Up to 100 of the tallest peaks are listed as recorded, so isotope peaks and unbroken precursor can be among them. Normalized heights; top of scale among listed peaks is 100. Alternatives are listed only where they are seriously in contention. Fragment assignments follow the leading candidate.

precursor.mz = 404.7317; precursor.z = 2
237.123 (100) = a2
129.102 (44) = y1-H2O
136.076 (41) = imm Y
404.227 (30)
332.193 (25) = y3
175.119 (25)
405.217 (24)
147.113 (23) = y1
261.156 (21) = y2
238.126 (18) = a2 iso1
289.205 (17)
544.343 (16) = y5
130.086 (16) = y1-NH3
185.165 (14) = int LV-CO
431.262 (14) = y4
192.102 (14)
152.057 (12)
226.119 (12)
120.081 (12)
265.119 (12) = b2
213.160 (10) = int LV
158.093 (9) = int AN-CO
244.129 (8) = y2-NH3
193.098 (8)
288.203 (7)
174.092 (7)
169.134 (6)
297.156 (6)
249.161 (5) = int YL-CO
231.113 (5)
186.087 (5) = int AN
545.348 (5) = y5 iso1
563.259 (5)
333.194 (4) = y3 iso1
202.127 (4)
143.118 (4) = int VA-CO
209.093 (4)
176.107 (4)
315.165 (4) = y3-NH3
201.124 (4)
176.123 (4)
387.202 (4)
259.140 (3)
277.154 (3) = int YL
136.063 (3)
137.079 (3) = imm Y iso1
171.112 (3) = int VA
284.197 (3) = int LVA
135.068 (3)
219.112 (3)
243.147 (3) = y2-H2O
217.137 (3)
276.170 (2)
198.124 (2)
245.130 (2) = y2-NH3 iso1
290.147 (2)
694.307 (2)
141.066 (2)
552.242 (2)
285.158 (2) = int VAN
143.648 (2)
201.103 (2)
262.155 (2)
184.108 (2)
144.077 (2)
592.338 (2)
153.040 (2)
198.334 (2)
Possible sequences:
- TYLVANK - near certain, 99%
Modified residues: none
Chemical formula: C37H61N9O11
Calculated mass: 807.4491 Da
Precursor mass error: -0.3 ppm
Cleavages seen: 5 of 6
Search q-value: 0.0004
Residues the ladder does not order: T1-Y2

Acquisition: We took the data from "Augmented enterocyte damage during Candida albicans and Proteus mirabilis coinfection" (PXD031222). The study covers Candida albicans and Proteus mirabilis HI4320. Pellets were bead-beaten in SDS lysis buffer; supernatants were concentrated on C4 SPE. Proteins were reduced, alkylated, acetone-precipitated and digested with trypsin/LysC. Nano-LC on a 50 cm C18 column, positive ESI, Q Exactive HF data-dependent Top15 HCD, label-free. Experimental condition: strain: HI4320; medium: KBM cell culture medium; treatment: none (unconditioned medium); time: 5 h. Enzyme: trypsin. Note that the instrument was Q Exactive HF.